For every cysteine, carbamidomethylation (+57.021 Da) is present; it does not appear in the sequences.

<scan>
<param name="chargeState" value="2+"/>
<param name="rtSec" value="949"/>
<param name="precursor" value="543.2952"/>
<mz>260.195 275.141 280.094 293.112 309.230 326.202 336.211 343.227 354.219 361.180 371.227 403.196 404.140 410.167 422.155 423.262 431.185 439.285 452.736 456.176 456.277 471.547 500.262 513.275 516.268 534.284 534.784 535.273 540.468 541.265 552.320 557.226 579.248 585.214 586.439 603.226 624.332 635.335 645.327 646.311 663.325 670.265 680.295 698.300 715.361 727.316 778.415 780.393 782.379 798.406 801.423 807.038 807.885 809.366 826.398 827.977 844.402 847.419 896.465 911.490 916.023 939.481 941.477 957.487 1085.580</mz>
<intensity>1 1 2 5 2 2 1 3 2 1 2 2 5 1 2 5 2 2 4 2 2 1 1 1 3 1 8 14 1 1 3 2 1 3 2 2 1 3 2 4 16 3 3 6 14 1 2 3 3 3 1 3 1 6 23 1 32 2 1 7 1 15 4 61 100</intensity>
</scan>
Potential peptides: {"KLEYEYLK": "99%"}
Chemical formula: C52H80N10O15
Mass error: -4.2 ppm
Explained intensity: 79%
From protein: PUM-HD domain-containing protein (PDIGIT_LOCUS6953, A0A9W4UCX4)
Protein's organism: Periconia digitata
Neutral mass: 1084.576 Da
Order not fixed by the main ion series: none
Matched peaks: 260.195: y2 | 423.262: y3 | 715.361: y5 | 844.402: y6 | 957.487: y7 | 371.227: b3 | 534.284: b4 | 663.325: b5 | 826.398: b6 | 939.481: b7 | 535.273: y4-NH3 | 516.268: b4-H2O | 645.327: b5-H2O | 646.311: b5-NH3 | 809.366: b6-NH3 | 343.227: a3 | 635.335: a5 | 534.784: precursor-NH3++ | 1085.580: precursor | 293.112: EY internal | 404.140: EYE-H2O internal | 422.155: EYE internal | 456.176: YEY internal | 585.214: EYEY internal

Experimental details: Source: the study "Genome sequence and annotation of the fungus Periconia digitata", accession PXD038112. Sample origin: Periconia digitata. Conditions of this sample: strain: Y3 (CNCM I-4278); material: mycelium. Proteins were cut into peptides with trypsin. Spectra were acquired on timsTOF Pro.